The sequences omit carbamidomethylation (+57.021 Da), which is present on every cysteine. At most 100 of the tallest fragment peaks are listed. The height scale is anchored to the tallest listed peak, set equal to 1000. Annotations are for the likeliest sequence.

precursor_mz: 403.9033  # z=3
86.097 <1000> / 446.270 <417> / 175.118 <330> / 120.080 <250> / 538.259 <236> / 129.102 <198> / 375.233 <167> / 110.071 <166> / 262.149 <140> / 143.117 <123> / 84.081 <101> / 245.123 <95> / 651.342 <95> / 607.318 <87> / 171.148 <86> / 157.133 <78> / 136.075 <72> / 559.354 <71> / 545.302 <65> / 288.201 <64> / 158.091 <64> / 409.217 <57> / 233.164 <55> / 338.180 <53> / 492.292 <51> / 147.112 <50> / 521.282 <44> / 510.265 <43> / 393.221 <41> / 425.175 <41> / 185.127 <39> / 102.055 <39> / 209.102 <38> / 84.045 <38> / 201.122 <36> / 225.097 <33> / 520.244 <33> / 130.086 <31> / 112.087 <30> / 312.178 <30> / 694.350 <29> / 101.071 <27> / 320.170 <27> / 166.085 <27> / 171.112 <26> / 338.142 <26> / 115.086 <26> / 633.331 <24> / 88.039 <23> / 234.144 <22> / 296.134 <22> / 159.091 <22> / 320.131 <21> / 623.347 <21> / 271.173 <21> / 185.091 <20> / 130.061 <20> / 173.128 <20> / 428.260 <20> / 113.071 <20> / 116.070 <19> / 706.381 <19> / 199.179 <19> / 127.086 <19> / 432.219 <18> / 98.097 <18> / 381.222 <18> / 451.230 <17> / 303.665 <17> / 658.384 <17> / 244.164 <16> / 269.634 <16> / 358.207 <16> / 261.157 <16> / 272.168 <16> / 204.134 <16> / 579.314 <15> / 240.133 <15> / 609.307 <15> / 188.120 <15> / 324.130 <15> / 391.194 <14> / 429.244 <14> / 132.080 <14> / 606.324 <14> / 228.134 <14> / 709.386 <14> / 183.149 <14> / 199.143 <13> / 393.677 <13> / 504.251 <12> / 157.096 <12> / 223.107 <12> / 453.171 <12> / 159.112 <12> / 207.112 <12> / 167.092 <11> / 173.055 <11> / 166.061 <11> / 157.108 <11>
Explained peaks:
imm E-18: 84.045
imm L/I: 86.097
imm E: 102.055
imm H: 110.071
imm R-17: 112.087
y1-18: 157.108
int LA-28: 157.133
y1-17: 158.091
a2: 173.128
y1: 175.118
int LA: 185.127
y3^2+: 188.120
b2: 201.122
int HA: 209.102
int SH: 225.097
y2-17: 245.123
y2: 262.149
b5^2+: 269.634
y5-18^2+: 271.173
int SHA: 296.134
int HAE-18: 320.131
b3-18: 320.170
int HAE: 338.142
b3: 338.180
y3-17: 358.207
y3: 375.233
a4: 381.222
b4: 409.217
int SHAE: 425.175
y4-18: 428.260
y4-17: 429.244
y4: 446.270
int HAEI: 451.230
a5: 510.265
b5-18: 520.244
b5: 538.259
y5: 559.354
a6: 623.347
b6-18: 633.331
b6: 651.342
Proposed peptide: LSHAEILALSR (prob. 99%)
Molecular formula: C53H92N16O16; Theoretical neutral mass: 1208.6877 Da; Mass error: +0.3 ppm; Share of listed intensity explained: 64%; Bond coverage: 9 of 10; Source protein: Uncharacterized protein (PTTT1_LOCUS38480, A0A8J9T9H6); Species: Phaeodactylum tricornutum; Measured neutral mass: 1208.688 Da

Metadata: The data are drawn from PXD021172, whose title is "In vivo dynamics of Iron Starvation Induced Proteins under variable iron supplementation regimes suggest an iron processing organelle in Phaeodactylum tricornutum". The sample originates from Phaeodactylum tricornutum. Sample conditions: material: cells. Protease: trypsin. The data come from Q Exactive Plus.